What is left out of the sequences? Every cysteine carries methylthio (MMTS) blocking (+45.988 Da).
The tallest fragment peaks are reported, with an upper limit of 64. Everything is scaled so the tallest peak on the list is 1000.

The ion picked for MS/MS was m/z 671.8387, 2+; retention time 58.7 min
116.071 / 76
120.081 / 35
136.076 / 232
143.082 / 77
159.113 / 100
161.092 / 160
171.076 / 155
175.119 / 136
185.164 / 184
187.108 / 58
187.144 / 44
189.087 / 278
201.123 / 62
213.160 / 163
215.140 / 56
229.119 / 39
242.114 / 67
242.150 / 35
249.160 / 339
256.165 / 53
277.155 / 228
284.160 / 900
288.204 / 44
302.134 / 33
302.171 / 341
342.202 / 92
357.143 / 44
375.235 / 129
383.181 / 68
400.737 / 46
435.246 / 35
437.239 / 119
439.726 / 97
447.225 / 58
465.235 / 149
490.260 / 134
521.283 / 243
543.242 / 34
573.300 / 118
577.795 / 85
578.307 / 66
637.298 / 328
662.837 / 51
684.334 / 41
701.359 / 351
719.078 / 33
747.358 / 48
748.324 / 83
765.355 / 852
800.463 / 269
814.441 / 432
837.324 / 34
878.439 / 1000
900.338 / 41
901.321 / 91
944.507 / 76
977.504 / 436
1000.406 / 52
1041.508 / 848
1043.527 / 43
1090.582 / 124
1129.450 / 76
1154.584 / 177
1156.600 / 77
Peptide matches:
1. STLYLQM[Oxidation]DSLR 99%
Modified residues: oxidation on M7; Formula: C57H95N15O20S; Calculated monoisotopic mass: 1341.6599 Da; Precursor mass error: +2.2 ppm
Annotation:
116.071 / 76 (?)
120.081 / 35 (?)
136.076 / 232 (Y immonium)
143.082 / 77 (?)
159.113 / 100 (?)
161.092 / 160 (a2+)
171.076 / 155 (b2-H2O+)
175.119 / 136 (y1+)
185.164 / 184 (?)
187.108 / 58 (?)
187.144 / 44 (internal-TL-CO)
189.087 / 278 (b2+)
201.123 / 62 (internal-SL)
213.160 / 163 (?)
215.140 / 56 (internal-TL)
229.119 / 39 (?)
242.114 / 67 (?)
242.150 / 35 (internal-LQ)
249.160 / 339 (internal-LY-CO)
256.165 / 53 (?)
277.155 / 228 (internal-LY)
284.160 / 900 (b3-H2O+)
288.204 / 44 (y2+)
302.134 / 33 (?)
302.171 / 341 (b3+)
342.202 / 92 (?)
357.143 / 44 (?)
375.235 / 129 (y3+)
383.181 / 68 (y6++)
400.737 / 46 (?)
435.246 / 35 (?)
437.239 / 119 (a4+)
439.726 / 97 (y7++)
447.225 / 58 (b4-H2O+)
465.235 / 149 (b4+)
490.260 / 134 (y4+)
521.283 / 243 (?)
543.242 / 34 (?)
573.300 / 118 (y5-CH4SO+)
577.795 / 85 (y9++)
578.307 / 66 (?)
637.298 / 328 (y5+)
662.837 / 51 (prec-H2O++)
684.334 / 41 (?)
701.359 / 351 (y6-CH4SO+)
719.078 / 33 (?)
747.358 / 48 (?)
748.324 / 83 (y6-NH3+)
765.355 / 852 (y6+)
800.463 / 269 (?)
814.441 / 432 (y7-CH4SO+)
837.324 / 34 (?)
878.439 / 1000 (y7+)
900.338 / 41 (?)
901.321 / 91 (?)
944.507 / 76 (?)
977.504 / 436 (y8-CH4SO+)
1000.406 / 52 (?)
1041.508 / 848 (y8+)
1043.527 / 43 (?)
1090.582 / 124 (y9-CH4SO+)
1129.450 / 76 (?)
1154.584 / 177 (y9+)
1156.600 / 77 (?)
Probable second peptide in the scan: SVDPGSPASLSGLR, charge 2, m/z 671.85; its peaks: b2+ 187.108 | b3+ 302.134 | b6+ 543.242 | y8+ 800.463 | y12+ 1156.600

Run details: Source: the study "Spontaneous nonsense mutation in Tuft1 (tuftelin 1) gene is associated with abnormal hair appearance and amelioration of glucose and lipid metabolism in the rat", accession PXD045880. The material is from Rattus norvegicus. Sample details: strain: BXH6 recombinant inbred; material: liver; genotype: Tuft1 nonsense mutant. The proteins had been digested by trypsin. Mass spectrometer Orbitrap Exploris 480, fragmentation HCD.